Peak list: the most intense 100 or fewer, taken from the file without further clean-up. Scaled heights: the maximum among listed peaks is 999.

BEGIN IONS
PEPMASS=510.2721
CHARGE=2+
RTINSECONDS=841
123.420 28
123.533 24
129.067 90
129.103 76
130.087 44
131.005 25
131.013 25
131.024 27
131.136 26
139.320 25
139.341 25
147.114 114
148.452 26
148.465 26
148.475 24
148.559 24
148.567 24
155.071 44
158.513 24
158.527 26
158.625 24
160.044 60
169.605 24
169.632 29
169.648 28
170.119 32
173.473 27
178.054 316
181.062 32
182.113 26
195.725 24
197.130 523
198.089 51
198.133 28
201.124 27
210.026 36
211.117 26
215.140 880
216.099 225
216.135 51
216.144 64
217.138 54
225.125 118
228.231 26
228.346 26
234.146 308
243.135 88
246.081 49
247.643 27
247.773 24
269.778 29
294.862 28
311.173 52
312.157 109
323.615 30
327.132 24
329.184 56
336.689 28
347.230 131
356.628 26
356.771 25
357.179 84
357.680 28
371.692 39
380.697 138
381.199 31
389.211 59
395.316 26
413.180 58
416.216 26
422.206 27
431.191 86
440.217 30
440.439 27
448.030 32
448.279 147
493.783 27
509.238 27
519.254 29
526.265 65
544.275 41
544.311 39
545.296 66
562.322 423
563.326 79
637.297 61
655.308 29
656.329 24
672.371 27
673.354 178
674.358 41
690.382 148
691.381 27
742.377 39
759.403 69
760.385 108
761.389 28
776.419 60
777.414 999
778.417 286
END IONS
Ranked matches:
1. EISQNTLSK 99%
Formula: C42H74N12O17
Mass error: +0.2 ppm
Matched intensity: 66%
Bonds covered: 7 of 8
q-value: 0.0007
Protein match: Methionine--tRNA ligase (metG, Q1PYG9)
Position in protein: 383-391
Organism: Kuenenia stuttgartiensis
What each peak is:
777.414: y7+
215.140: a2+
562.322: y5+
234.146: y2+
778.417: y7+ iso1
216.099: int. SQ
673.354: y6-NH3+
690.382: y6+
448.279: y4+
380.697: y7-NH3++
347.230: y3+
225.125: b2-H2O+
147.114: y1+
312.157: b3-H2O+
760.385: y7-NH3+
243.135: b2+
431.191: int. SQNT
563.326: y5+ iso1
129.103: y1-H2O+
759.403: y7-H2O+
545.296: y5-NH3+
216.144: a2+ iso1
389.211: y7++
329.184: int. ISQ
311.173: int. ISQ-H2O
216.135: y2-H2O+
198.089: int. SQ-H2O
130.087: y1-NH3+
674.358: y6-NH3+ iso1
544.311: y5-H2O+
381.199: y7-NH3++ iso1
440.217: b4-H2O+
655.308: b6-H2O+
336.689: y6-H2O++
761.389: y7-NH3+ iso1
201.124: int. IS
672.371: y6-H2O+
691.381: y6+ iso1
416.216: int. NTLS

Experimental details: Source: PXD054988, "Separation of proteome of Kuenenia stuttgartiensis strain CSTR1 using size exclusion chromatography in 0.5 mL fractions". Organism(s): Candidatus Kuenenia stuttgartensis. The sample: run type: fraction series; strain: CSTR1; material: cell extract; extract: size exclusion fraction F18 (0.5 mL); fraction: F18. The proteins had been digested by trypsin. The measurements used Orbitrap Fusion as the mass spectrometer and HCD for fragmentation.